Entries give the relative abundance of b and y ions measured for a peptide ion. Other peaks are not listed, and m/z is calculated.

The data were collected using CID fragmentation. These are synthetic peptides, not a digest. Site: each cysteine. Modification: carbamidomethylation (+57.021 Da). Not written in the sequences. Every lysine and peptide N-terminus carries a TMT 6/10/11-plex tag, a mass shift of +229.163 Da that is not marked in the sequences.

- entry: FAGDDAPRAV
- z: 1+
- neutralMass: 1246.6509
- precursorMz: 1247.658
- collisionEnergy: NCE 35
|m/z (Th)|RelativeIntensity|ion|
|-----|-----|-----|
|377.239|1|b1|
|442.277|11|y4|
|448.276|2|b2|
|505.297|1|b3|
|513.314|100|y5|
|620.324|11|b4|
|628.341|54|y6|
|735.351|31|b5|
|743.368|2|y7|
|800.390|2|y8|
|806.388|16|b6|
|871.427|4|y9|
|1059.542|16|b8|
|1130.579|9|b9|

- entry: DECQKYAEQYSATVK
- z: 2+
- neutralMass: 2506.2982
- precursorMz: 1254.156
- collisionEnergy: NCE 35
|m/z (Th)|RelativeIntensity|ion|
|-----|-----|-----|
|376.276|5|y1|
|474.240|7|b2|
|475.344|5|y2|
|576.392|12|y3|
|647.429|7|y4|
|677.347|4|b7++|
|694.867|4|y10++|
|734.461|14|y5|
|762.329|14|b4|
|873.496|9|y11++|
|887.430|14|b10++|
|897.524|32|y6|
|930.946|11|b11++|
|966.464|25|b12++|
|1016.988|25|b13++|
|1017.540|5|y13++|
|1025.583|12|y7|
|1066.522|5|b14++|
|1082.061|100|y14++|
|1119.587|21|b5|
|1154.625|14|y8|
|1225.663|30|y9|
|1282.650|27|b6|
|1353.687|12|b7|
|1388.726|7|y10|
|1482.730|29|b8|
|1610.788|29|b9|
|1745.984|5|y11|
|1773.852|20|b10|
|1860.884|4|b11|
|1931.921|7|b12|

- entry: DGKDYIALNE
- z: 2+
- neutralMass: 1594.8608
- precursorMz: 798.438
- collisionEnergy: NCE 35
|m/z (Th)|RelativeIntensity|ion|
|-----|-----|-----|
|262.103|2|y2|
|345.197|11|b1|
|402.219|3|b2|
|446.225|2|y4|
|519.287|21|b5++|
|559.309|2|y5|
|575.829|48|b6++|
|597.832|10|y8++|
|611.348|91|b7++|
|626.343|3|y9++|
|667.890|57|b8++|
|722.372|10|y6|
|724.911|100|b9++|
|759.477|11|b3|
|874.503|24|b4|
|1037.567|4|b5|
|1150.651|6|b6|
|1221.688|4|b7|
|1251.678|15|y9|
|1334.772|4|b8|

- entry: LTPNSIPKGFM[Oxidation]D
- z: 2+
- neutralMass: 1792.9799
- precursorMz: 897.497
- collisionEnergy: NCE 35
|m/z (Th)|RelativeIntensity|ion|
|-----|-----|-----|
|343.254|25|b1|
|444.302|50|b2|
|655.398|50|b4|
|742.430|38|b5|
|757.461|38|b10++|
|830.978|38|b11++|
|855.514|88|b6|
|939.481|100|y6|
|1350.693|50|y10|
|1451.740|12|y11|

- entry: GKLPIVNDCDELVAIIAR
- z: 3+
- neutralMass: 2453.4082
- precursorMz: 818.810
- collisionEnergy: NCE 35
|m/z (Th)|RelativeIntensity|ion|
|-----|-----|-----|
|246.156|2|y2|
|322.728|6|b2++|
|359.240|4|y3|
|378.261|5|y7++|
|379.270|18|b3++|
|427.797|5|b4++|
|442.782|2|y8++|
|472.324|8|y4|
|484.339|52|b5++|
|500.295|3|y9++|
|533.873|27|b6++|
|543.361|18|y5|
|590.895|37|b7++|
|637.824|5|y11++|
|642.430|19|y6|
|644.450|10|b2|
|648.408|95|b8++|
|728.423|96|b9++|
|744.380|29|y13++|
|755.514|23|y7|
|757.534|23|b3|
|785.937|100|b10++|
|800.922|42|y14++|
|849.448|5|y15++|
|850.458|55|b11++|
|854.586|1|b4|
|884.556|37|y8|
|905.990|3|y16++|
|907.000|35|b12++|
|956.534|18|b13++|
|967.670|6|b5|
|992.053|51|b14++|
|999.583|15|y9|
|1048.595|12|b15++|
|1066.739|9|b6|
|1084.619|2|y17++|
|1105.137|10|b16++|
|1140.656|14|b17++|
|1159.614|50|y10|
|1180.782|8|b7|
|1274.641|19|y11|
|1295.809|2|b8|
|1388.684|26|y12|
|1487.752|13|y13|
|1697.889|10|y15|
|1699.909|2|b11|

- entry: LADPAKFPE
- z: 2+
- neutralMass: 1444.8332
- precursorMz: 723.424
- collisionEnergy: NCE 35
|m/z (Th)|RelativeIntensity|ion|
|-----|-----|-----|
|245.113|1|y2|
|343.254|7|b1|
|414.291|7|b2|
|527.837|25|b6++|
|529.318|100|b3|
|601.371|26|b7++|
|649.897|3|b8++|
|697.408|2|b5|
|749.440|3|y4|
|820.477|1|y5|
|917.529|88|y6|
|1032.556|4|y7|
|1054.666|2|b6|
|1103.593|6|y8|
|1201.734|2|b7|

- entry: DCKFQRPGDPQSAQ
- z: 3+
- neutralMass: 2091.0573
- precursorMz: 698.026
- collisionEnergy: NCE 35
|m/z (Th)|RelativeIntensity|ion|
|-----|-----|-----|
|345.197|2|b1|
|530.257|16|y5|
|647.361|4|b6++|
|781.911|100|b9++|
|799.358|1|y8|
|874.441|3|y13++|
|894.467|6|b11++|
|937.983|3|b12++|
|973.501|7|b13++|

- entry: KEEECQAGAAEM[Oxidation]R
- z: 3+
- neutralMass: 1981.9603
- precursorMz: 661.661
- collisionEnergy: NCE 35
|m/z (Th)|RelativeIntensity|ion|
|-----|-----|-----|
|322.154|8|y2|
|358.739|8|b2++|
|423.260|8|b3++|
|487.782|17|b4++|
|631.826|33|b6++|
|634.256|33|y11++|
|650.293|8|y6|
|667.345|8|b7++|
|695.855|17|b8++|
|731.374|17|b9++|
|766.893|25|b10++|
|831.414|100|b11++|

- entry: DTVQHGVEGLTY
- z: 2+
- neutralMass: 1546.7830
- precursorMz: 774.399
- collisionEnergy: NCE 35
|m/z (Th)|RelativeIntensity|ion|
|-----|-----|-----|
|283.129|2|y2|
|345.197|3|b1|
|434.230|22|b6++|
|446.245|2|b2|
|483.764|19|b7++|
|545.313|7|b3|
|548.285|38|b8++|
|576.796|100|b9++|
|582.277|5|y5|
|633.338|89|b10++|
|673.372|21|b4|
|681.345|1|y6|
|683.862|51|b11++|
|738.367|4|y7|
|810.431|22|b5|
|867.452|6|b6|
|875.426|9|y8|
|966.521|20|b7|
|1003.484|1|y9|
|1095.563|5|b8|
|1152.585|1|b9|
|1203.600|2|y11|
|1265.669|2|b10|

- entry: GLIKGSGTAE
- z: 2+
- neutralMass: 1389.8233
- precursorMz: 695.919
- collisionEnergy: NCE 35
|m/z (Th)|RelativeIntensity|ion|
|-----|-----|-----|
|287.192|12|b1|
|400.276|21|b2|
|464.199|10|y5|
|507.839|22|b6++|
|513.360|17|b3|
|521.220|2|y6|
|536.350|22|b7++|
|586.874|84|b8++|
|622.392|100|b9++|
|870.618|8|b4|
|878.478|26|y7|
|927.639|2|b5|
|991.562|16|y8|
|1014.671|3|b6|
|1071.693|2|b7|
|1104.646|6|y9|
|1172.740|1|b8|

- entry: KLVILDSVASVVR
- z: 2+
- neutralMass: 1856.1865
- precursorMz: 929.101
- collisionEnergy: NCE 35
|m/z (Th)|RelativeIntensity|ion|
|-----|-----|-----|
|359.216|5|y7++|
|373.256|1|y3|
|460.288|2|y4|
|531.325|3|y5|
|570.891|18|b6++|
|587.428|30|b1|
|614.407|15|b7++|
|630.393|4|y6|
|663.942|11|b8++|
|699.460|24|b9++|
|700.512|25|b2|
|717.425|100|y7|
|742.976|9|b10++|
|792.510|2|b11++|
|799.581|26|b3|
|832.452|12|y8|
|842.045|6|b12++|
|912.665|14|b4|
|945.536|10|y9|
|1025.749|10|b5|
|1058.620|20|y10|
|1140.776|85|b6|
|1157.689|19|y11|
|1227.808|5|b7|
|1270.773|27|y12|
|1326.876|4|b8|
|1397.913|5|b9|
|1484.945|3|b10|
|1584.014|1|b11|
|1683.082|12|b12|

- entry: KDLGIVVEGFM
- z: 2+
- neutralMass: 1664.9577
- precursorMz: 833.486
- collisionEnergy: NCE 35
|m/z (Th)|RelativeIntensity|ion|
|-----|-----|-----|
|297.127|2|y2|
|483.191|2|y4|
|493.326|16|b5++|
|542.860|37|b6++|
|582.259|2|y5|
|587.428|3|b1|
|592.394|58|b7++|
|656.916|79|b8++|
|681.328|3|y6|
|685.426|100|b9++|
|702.455|30|b2|
|758.961|75|b10++|
|794.412|2|y7|
|815.539|9|b3|
|872.561|4|b4|
|964.517|5|y9|
|985.645|15|b5|
|1084.713|18|b6|
|1183.781|11|b7|
|1312.824|2|b8|
|1369.846|2|b9|

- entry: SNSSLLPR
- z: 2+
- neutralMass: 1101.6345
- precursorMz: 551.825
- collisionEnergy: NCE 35
|m/z (Th)|RelativeIntensity|ion|
|-----|-----|-----|
|175.119|14|y1|
|272.172|18|y2|
|317.202|8|b1|
|385.256|5|y3|
|431.245|7|b2|
|498.340|8|y4|
|518.277|8|b3|
|585.372|7|y5|
|605.309|22|b4|
|672.404|16|y6|
|718.393|70|b5|
|786.447|18|y7|
|831.477|100|b6|
|928.530|16|b7|

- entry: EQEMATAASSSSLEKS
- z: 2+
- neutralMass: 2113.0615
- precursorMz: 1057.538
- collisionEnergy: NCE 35
|m/z (Th)|RelativeIntensity|ion|
|-----|-----|-----|
|359.213|15|b1|
|463.308|31|y2|
|487.271|21|b2|
|592.350|15|y3|
|598.322|1|y10++|
|616.314|51|b3|
|684.364|2|y12++|
|705.434|9|y4|
|747.354|46|b4|
|792.466|19|y5|
|814.406|2|y14++|
|818.392|50|b5|
|878.435|2|y15++|
|879.498|18|y6|
|919.439|41|b6|
|966.531|25|y7|
|990.476|47|b7|
|1005.017|100|b15++|
|1061.513|11|b8|
|1124.600|48|y9|
|1148.546|15|b9|
|1195.637|40|y10|
|1235.578|5|b10|
|1296.684|35|y11|
|1322.610|5|b11|
|1367.722|27|y12|
|1409.642|3|b12|
|1498.762|19|y13|
|1522.726|5|b13|
|1627.805|8|y14|
|1651.768|20|b14|
|1755.863|5|y15|